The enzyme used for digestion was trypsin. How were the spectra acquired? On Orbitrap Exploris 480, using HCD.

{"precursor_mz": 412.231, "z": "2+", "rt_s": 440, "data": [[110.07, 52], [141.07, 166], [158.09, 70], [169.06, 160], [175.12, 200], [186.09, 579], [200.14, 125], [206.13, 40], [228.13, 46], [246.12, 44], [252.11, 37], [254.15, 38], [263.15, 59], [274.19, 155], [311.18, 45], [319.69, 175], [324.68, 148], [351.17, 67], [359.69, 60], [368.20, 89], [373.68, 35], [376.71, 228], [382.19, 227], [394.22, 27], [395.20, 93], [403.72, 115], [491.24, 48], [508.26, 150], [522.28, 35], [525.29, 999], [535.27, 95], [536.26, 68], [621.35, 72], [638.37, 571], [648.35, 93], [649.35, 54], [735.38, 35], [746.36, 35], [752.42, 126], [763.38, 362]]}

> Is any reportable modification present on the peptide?
No modification to report.

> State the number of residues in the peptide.
It contains 7 residues.

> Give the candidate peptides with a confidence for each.
ANINHVR
Probability correct: 99%
Lower-ranked matches: nothing close

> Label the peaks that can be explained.
y1 175.12
y2 274.19
y4 525.29
y4^2 263.15
y5 638.37
y5^2 319.69
y6 752.42
y6^2 376.71
b2 186.09
y3-NH3 394.22
y4-NH3 508.26
y5-NH3 621.35
y5-NH3^2 311.18
y6-NH3^2 368.20
b2-NH3 169.06
b4-H2O 395.20
a2 158.09
prec-NH3^2 403.72
int NI-CO 200.14
int NI 228.13
int NH 252.11
imm(H) 110.07

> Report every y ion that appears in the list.
y1, y2, y4, y5 and y6.